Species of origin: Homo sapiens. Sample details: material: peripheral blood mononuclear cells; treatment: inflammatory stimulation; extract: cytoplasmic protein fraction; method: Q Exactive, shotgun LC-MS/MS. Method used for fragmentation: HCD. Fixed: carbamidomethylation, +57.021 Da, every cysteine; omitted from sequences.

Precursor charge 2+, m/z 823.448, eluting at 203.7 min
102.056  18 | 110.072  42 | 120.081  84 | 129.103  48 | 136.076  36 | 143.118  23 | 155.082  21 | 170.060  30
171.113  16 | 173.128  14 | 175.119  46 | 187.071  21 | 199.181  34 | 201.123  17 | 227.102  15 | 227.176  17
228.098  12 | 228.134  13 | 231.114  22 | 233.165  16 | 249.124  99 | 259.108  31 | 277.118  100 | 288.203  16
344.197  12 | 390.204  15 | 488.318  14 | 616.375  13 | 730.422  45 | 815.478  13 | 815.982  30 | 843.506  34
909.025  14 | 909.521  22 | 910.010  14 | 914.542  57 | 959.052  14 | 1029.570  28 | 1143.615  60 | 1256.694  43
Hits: {"EFILNDALNQSIIR": 0.99}
PTMs: none | Monoisotopic mass: 1644.8835 Da | Matched intensity: 67% | Bonds covered: 11 of 13 | Protein: Interleukin-1 alpha (IL1A, P01583) | Position in protein: 133-146 | Organism: Homo sapiens | Neutral mass: 1644.881 Da
Ions assigned:
  175.12 y1
  288.20 y2
  488.32 y4
  616.38 y5
  730.42 y6
  843.51 y7
  914.54 y8
  1029.57 y9
  1143.62 y10
  1256.69 y11
  277.12 b2
  390.20 b3
  259.11 b2-H2O
  102.06 a1
  249.12 a2
  173.13 int SI-CO
  187.07 int DA
  199.18 int IL-CO
  201.12 int SI
  227.18 int IL
  228.13 int LN
  120.08 imm F